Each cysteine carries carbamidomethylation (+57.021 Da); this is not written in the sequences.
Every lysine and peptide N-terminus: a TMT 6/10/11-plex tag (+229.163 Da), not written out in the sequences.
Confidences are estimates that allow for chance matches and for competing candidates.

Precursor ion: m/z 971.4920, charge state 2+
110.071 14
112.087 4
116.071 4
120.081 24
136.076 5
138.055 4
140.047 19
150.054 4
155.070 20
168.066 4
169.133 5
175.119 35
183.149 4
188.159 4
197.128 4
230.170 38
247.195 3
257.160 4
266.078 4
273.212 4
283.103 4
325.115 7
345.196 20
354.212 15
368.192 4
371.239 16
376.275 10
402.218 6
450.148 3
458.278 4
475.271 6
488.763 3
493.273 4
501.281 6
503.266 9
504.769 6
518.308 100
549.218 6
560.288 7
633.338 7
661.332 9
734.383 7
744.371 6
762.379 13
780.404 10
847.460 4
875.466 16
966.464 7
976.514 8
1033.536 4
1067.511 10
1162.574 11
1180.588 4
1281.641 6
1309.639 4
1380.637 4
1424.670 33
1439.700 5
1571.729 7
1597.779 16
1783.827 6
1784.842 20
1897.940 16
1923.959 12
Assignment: DGTGTTITGEFDFPVR (prob. 99%)
Modifications: only the fixed ones; Elemental formula: C83[13C]4H133N20[15N]O29; Calculated mass: 1940.9683 Da; Cleavages seen: 14 of 15; Protein's organism: Nematostella vectensis; Order taken from the database: P14-V15
Annotated peaks:
110.071 14 none
112.087 4 imm. R-NH3
116.071 4 none
120.081 24 imm. F
136.076 5 none
138.055 4 none
140.047 19 none
150.054 4 none
155.070 20 none
168.066 4 none
169.133 5 int. PV-CO
175.119 35 y1
183.149 4 none
188.159 4 none
197.128 4 int. PV
230.170 38 cleaved tag
247.195 3 none
257.160 4 y2-NH3
266.078 4 none
273.212 4 none
283.103 4 none
325.115 7 none
345.196 20 b1
354.212 15 y3-NH3
368.192 4 none
371.239 16 y3
376.275 10 none
402.218 6 b2
450.148 3 none
458.278 4 none
475.271 6 a3
488.763 3 none
493.273 4 none
501.281 6 y4-NH3
503.266 9 b3
504.769 6 none
518.308 100 y4
549.218 6 none
560.288 7 b4
633.338 7 y5
661.332 9 b5
734.383 7 a6
744.371 6 b6-H2O
762.379 13 b6
780.404 10 y6
847.460 4 none
875.466 16 b7
966.464 7 y8
976.514 8 b8
1033.536 4 b9
1067.511 10 y9
1162.574 11 b10
1180.588 4 y10
1281.641 6 y11
1309.639 4 b11
1380.637 4 none
1424.670 33 b12
1439.700 5 y13
1571.729 7 b13
1597.779 16 y15
1783.827 6 none
1784.842 20 none
1897.940 16 none
1923.959 12 none

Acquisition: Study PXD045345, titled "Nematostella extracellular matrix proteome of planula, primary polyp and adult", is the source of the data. The analysed material came from Nematostella vectensis. Recorded for this sample: material: decellularized mesoglea (extracellular matrix). Cleaved with trypsin. The experiment used Q Exactive as its mass spectrometer.